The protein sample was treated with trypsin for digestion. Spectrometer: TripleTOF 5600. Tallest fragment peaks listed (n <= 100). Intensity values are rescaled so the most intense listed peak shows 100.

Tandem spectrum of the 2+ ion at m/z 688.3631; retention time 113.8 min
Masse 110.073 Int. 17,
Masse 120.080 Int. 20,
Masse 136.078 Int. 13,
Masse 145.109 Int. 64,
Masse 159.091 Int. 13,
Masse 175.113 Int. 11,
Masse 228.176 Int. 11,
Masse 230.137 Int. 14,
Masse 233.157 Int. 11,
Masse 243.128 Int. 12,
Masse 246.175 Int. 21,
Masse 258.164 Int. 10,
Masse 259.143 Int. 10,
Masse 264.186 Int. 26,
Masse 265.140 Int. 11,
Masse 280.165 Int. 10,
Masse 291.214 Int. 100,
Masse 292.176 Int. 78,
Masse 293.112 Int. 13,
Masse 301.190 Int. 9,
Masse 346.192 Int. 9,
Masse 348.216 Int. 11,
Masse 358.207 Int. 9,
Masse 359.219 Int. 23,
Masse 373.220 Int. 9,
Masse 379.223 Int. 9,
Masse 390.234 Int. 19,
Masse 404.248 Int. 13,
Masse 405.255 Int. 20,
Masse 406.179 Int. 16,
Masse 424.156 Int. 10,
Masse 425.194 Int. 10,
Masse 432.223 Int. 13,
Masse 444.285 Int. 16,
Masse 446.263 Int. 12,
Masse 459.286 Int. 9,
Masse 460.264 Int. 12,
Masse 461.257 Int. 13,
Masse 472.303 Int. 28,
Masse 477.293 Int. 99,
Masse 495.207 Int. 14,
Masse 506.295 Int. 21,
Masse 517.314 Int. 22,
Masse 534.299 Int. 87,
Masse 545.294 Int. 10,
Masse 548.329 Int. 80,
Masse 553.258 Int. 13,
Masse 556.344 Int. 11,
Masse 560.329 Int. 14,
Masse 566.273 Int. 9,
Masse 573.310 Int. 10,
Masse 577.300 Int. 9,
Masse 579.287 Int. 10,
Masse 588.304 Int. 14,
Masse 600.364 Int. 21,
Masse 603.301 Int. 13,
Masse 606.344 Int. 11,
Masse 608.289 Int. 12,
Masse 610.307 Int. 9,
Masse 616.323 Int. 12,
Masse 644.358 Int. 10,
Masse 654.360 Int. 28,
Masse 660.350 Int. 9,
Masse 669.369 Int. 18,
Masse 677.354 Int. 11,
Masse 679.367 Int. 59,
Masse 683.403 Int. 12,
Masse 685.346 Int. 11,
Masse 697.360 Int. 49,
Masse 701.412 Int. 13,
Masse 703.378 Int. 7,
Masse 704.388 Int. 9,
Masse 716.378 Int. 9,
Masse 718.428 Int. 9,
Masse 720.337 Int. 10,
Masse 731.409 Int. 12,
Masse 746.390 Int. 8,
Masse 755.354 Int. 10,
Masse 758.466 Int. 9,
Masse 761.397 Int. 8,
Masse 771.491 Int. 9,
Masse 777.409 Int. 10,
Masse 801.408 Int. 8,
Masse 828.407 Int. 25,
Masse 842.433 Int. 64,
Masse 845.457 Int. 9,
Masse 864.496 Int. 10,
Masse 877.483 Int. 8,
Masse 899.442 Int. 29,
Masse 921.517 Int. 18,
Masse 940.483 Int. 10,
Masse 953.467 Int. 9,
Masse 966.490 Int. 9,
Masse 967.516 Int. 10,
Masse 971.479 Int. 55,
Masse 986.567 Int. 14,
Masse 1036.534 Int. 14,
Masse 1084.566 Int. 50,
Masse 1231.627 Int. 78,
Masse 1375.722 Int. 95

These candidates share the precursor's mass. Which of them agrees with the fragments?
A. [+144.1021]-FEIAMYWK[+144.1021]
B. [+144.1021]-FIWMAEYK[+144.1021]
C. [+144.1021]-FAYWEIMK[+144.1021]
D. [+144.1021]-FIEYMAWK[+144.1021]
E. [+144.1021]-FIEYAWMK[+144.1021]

Chosen: D ([+144.1021]-FIEYMAWK[+144.1021]).

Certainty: near certain, 99%
Labelled peaks: 291.214 is y1; 477.293 is y2; 548.329 is y3; 679.367 is y4; 842.433 is y5; 971.479 is y6; 1084.566 is y7; 292.176 is b1; 405.255 is b2; 534.299 is b3; 697.360 is b4; 828.407 is b5; 899.442 is b6; 460.264 is y2-NH3; 953.467 is y6-H2O; 264.186 is a1; 669.369 is a4; 1375.722 is precursor; 293.112 is int EY; 120.080 is imm. F; 136.078 is imm. Y; 159.091 is imm. W; 145.109 is tag ion